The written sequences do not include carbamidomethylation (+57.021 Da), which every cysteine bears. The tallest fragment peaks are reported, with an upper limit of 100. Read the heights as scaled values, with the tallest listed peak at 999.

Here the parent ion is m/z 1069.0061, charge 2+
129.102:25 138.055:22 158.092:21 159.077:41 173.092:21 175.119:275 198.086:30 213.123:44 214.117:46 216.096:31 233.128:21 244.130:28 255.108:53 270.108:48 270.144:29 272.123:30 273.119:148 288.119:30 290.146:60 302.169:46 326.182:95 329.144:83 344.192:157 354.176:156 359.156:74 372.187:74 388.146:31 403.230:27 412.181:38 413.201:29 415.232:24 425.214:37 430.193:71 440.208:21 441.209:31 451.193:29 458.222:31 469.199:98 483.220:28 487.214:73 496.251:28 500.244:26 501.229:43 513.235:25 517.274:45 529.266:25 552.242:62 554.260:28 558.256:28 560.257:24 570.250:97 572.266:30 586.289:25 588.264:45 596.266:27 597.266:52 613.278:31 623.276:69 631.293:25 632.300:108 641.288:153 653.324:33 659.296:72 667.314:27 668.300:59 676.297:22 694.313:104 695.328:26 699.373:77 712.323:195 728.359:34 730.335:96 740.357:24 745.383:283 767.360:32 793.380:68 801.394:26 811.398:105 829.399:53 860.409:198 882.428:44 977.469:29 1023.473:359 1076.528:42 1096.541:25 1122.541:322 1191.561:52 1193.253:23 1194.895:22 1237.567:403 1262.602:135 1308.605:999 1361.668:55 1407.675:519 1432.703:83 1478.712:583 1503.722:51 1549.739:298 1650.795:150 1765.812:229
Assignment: GTGGVDTAAVADVYDIS(fo)NIDR
ID confidence: 0.90
Other contenders: none found
Formula: C89H141N25O36; Calculated mass: 2135.9971 Da; Intensity explained: 76%; Cleavages seen: 19 of 20; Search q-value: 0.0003; Protein match: Creatine kinase S-type, mitochondrial (Ckmt2, Q6P8J7); Measured neutral mass: 2135.998 Da
Peak identities: 175.119 = y1 | 290.146 = y2 | 403.230 = y3 | 517.274 = y4 | 632.300 = y5 | 745.383 = y6 | 860.409 = y7 | 1023.473 = y8 | 1122.541 = y9 | 1237.567 = y10 | 1308.605 = y11 | 1407.675 = y12 | 1478.712 = y13 | 1549.739 = y14 | 1650.795 = y15 | 1765.812 = y16 | 159.077 = b2 | 216.096 = b3 | 273.119 = b4 | 372.187 = b5 | 487.214 = b6 | 588.264 = b7 | 659.296 = b8 | 730.335 = b9 | 829.399 = b10 | 158.092 = y1-NH3 | 500.244 = y4-NH3 | 728.359 = y6-NH3 | 695.328 = y12-H2O 2+ | 198.086 = b3-H2O | 255.108 = b4-H2O | 354.176 = b5-H2O | 469.199 = b6-H2O | 570.250 = b7-H2O | 641.288 = b8-H2O | 712.323 = b9-H2O | 811.398 = b10-H2O | 882.428 = b11-H2O | 344.192 = a5 | 173.092 = internal TA | 214.117 = internal GGV | 244.130 = internal TAA | 270.108 = internal DTA-H2O | 272.123 = internal GVD | 288.119 = internal DTA | 329.144 = internal GGVD | 359.156 = internal DTAA

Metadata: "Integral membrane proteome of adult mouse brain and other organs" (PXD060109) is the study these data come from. Species of origin: Mus musculus. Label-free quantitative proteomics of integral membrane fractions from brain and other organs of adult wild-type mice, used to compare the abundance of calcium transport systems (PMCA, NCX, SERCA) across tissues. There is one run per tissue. Recorded for this sample: genotype: wild type; material: heart; extract: integral membrane fraction (carbonate-extracted); time: adult. The digest was prepared with trypsin.